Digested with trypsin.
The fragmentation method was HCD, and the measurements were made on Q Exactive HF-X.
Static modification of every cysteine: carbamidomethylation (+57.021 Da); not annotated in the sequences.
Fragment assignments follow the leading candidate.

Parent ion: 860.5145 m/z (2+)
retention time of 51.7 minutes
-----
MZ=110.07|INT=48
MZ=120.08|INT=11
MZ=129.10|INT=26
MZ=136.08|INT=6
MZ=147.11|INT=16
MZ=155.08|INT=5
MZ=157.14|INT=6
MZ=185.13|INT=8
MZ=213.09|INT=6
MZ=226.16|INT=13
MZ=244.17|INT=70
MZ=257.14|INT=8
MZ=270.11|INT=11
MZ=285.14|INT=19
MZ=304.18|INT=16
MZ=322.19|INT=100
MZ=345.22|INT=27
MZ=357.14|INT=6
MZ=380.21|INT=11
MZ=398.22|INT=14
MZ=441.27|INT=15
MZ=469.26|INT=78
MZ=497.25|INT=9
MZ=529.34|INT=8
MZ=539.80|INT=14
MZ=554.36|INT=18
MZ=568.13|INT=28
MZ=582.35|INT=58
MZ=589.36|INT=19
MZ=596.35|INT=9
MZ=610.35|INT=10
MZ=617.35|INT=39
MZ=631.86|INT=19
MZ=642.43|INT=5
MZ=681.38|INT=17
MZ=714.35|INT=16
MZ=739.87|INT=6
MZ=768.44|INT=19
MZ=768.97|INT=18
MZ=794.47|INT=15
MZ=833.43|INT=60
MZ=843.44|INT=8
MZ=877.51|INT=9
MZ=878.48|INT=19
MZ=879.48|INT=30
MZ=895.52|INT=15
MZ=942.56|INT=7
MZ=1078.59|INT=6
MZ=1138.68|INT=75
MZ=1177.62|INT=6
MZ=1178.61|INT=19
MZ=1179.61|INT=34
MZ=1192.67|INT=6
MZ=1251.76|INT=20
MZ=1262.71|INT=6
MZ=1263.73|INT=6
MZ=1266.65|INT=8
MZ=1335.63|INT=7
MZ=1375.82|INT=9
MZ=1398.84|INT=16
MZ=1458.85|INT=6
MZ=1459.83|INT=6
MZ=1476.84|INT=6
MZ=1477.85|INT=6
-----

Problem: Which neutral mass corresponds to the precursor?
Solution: 1719.014 Da [(m/z − 1.00728) × 2].

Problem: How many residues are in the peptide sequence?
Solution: Residues: 15.

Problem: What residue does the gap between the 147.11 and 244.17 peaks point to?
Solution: Peak-to-peak difference 97.06; matches proline (P), residue mass 97.05.

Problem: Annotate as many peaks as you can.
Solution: y1 (147.11), y2 (244.17), y3 (345.22), y5 (529.34), y6 (642.43), y10 (1138.68), y11 (1251.76), y12 (1398.84), b2 (185.13), b3 (322.19), b4 (469.26), b5 (582.35), b9 (1078.59), b9²⁺ (539.80), b10²⁺ (596.35), b11²⁺ (631.86), y1-H2O (129.10), y2-H2O (226.16), b3-H2O (304.18), b13-H2O (1458.85), a2 (157.14), a4 (441.27), a5 (554.36), internal-HF-CO (257.14), internal-HF (285.14), internal-LHF (398.22), internal-PVHY (497.25), internal-PVHYIA (681.38), immonium H (110.07), immonium F (120.08), immonium Y (136.08)

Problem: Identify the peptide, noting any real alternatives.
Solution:
1. ALHFLPVHYIAITPK [99%]